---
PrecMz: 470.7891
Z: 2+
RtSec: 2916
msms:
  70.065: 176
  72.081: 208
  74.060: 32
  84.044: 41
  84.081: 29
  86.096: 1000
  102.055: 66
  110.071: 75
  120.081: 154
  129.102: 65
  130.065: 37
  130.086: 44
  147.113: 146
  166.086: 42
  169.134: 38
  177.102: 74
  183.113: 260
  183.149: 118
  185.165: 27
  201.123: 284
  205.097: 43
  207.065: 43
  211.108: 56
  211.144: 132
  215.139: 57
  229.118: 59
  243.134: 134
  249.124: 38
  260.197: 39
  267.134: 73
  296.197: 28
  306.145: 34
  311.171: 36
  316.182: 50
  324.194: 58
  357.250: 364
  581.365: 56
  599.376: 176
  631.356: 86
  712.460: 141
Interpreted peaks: y_1 +K (147.113); y_2 +I (260.197); y_3 +P (357.250); y_5 +EL (599.376); y_6 +I (712.460); b_2 +EV (229.118); y_1-H2O (129.102); y_1-NH3 (130.086); y_5-H2O (581.365); b_2-H2O (211.108); b_3-H2O (324.194); a_1 (102.055); a_2 (201.123); internal LP-CO (183.149); internal LP (211.144); internal IE-CO (215.139); internal IE (243.134); immonium P (70.065); immonium V (72.081); immonium E-H2O (84.044); immonium K-NH3 (84.081); immonium L/I (86.096)
Proposed peptides:
* EVIELPIK, probability 99%
Elemental formula: C44H77N9O13
Theoretical neutral mass: 939.5641 Da
Mass error: -0.5 ppm
Matched intensity: 75%
Cleavages seen: 5 of 7
Precursor neutral mass: 939.564 Da
Order taken from the database: E1-V2, E4-L5

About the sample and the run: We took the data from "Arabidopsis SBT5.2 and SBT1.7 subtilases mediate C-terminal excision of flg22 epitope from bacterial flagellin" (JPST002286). The study sought Arabidopsis apoplastic proteases that cleave bacterial flagellin at the C-terminus of the flg22 epitope. Proteins secreted into submerged culture medium were separated by native two-dimensional electrophoresis, active gel pieces were found with a fluorescence-quenching substrate and identified by in-gel digestion proteomics. Flagellin digests made with medium from wild-type and subtilase mutant plants were compared, and the leaf apoplast proteome was compared with the submerged culture medium proteome. Experimental condition: organism: Arabidopsis thaliana; strain: Columbia; material: leaf apoplastic fluid; genotype: wild type; extract: Lys-C/trypsin digest. Proteolytic enzyme: trypsin. Data were collected with HCD fragmentation on Q Exactive.